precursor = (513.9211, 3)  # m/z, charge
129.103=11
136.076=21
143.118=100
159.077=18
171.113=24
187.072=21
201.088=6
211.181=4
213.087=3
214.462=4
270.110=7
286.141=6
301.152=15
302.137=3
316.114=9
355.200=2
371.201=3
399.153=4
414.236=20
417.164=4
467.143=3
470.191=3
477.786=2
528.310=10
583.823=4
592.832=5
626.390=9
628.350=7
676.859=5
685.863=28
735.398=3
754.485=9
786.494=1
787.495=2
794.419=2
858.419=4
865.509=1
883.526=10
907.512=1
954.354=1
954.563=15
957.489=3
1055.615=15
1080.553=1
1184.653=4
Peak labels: 371.201 y3, 794.419 y6, 907.512 y7, 201.088 b2, 129.103 y1-H2O, 136.076 immonium Y
Call: EAYPGDIFYIHSK
Assignment confidence: fairly confident
Molecular formula: C73H102N16O21; Share of listed intensity explained: 10%; Bonds covered: 4 of 12; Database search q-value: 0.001; Taxon: Plasmodium falciparum; Order taken from the database: E1-A2, Y3-D6, F8-I10, H11-K13

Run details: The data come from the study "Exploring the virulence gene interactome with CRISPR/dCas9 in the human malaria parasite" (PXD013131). Biological source: Plasmodium falciparum 3D7. Experimental condition: strain: 3D7. The proteins were cleaved with trypsin. Peptides were fragmented with HCD and the spectra were recorded on Q Exactive HF-X.